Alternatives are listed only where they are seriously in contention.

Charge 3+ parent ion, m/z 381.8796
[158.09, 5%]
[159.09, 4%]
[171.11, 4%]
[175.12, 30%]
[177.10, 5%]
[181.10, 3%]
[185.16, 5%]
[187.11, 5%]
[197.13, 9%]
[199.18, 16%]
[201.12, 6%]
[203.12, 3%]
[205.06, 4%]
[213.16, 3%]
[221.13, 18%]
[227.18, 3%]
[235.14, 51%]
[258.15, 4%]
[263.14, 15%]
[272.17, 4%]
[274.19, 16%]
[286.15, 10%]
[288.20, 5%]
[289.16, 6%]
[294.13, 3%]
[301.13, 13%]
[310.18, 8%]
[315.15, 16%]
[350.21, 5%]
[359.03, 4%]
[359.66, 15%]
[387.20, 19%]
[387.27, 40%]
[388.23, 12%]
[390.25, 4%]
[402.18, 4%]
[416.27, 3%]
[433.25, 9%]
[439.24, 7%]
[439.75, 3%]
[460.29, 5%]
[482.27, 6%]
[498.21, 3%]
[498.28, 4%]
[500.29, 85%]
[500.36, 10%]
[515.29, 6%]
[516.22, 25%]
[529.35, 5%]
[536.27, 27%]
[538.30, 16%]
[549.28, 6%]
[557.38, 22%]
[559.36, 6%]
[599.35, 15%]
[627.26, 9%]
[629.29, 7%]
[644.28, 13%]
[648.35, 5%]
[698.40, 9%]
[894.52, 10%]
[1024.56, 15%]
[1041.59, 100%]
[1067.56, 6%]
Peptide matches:
- HYTNAGLLVR - very high
Elemental formula: C51H82N16O14
Precursor error: -2.3 ppm
Share of listed intensity explained: 24%
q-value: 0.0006
Observed mass: 1142.617 Da
Labelled peaks: y3 = 387.27 | y1 = 175.12 | b4 = 516.22 | y5 = 557.38 | y2 = 274.19 | b6 = 644.28 | b2 = 301.13 | y4 = 500.36 | b6-NH3 = 627.26 | y1-NH3 = 158.09 | b3 = 402.18 | b5++ = 294.13 | b4-H2O = 498.21

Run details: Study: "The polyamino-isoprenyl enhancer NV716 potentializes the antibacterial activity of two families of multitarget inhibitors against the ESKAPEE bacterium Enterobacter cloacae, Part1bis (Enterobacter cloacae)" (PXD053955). The sample under study is from Enterobacter cloacae. The sample: strain: ATCC 23355; material: cell lysate; extract: streptavidin enrichment of click-labelled proteins. Protease for the digest: trypsin. The measurements were made on Q Exactive Plus. These are deconvoluted peaks, so an ion of higher charge, the precursor included, can appear at its 1+ m/z.